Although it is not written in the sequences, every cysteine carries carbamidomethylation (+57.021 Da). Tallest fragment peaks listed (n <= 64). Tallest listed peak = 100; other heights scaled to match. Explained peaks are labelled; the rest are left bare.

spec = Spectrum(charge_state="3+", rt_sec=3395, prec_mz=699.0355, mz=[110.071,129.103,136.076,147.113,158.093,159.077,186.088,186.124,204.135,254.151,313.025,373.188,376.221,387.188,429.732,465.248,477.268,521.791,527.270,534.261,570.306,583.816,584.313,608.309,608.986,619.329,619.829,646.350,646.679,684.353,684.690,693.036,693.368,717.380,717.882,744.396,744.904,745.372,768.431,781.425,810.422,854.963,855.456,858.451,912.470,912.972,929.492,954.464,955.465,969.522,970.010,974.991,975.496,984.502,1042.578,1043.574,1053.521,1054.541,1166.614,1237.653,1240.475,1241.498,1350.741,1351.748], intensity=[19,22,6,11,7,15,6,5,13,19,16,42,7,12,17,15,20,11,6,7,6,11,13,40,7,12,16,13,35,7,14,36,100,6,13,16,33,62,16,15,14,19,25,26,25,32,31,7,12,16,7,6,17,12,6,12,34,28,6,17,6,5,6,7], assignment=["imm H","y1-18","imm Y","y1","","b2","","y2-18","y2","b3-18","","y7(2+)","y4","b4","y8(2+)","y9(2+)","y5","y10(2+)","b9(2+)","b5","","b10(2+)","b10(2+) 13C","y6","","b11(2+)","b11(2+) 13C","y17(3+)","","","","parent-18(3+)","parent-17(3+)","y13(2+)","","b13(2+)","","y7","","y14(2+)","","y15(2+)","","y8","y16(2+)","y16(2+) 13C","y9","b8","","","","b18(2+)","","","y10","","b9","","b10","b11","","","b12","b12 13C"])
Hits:
#1 GTLDFKEYVIALHMTTAGK (99%)
Modified residues: none
Calculated monoisotopic mass: 2094.0820 Da
Mass error: +1.3 ppm
Matched intensity: 72%
Bonds covered: 15 of 18
Protein match: Recoverin (RCVRN, P35243)
Order not fixed by the main ion series: G1-T2, E7-Y8, T16-A17

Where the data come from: Source species: Homo sapiens. Fragmentation used: HCD.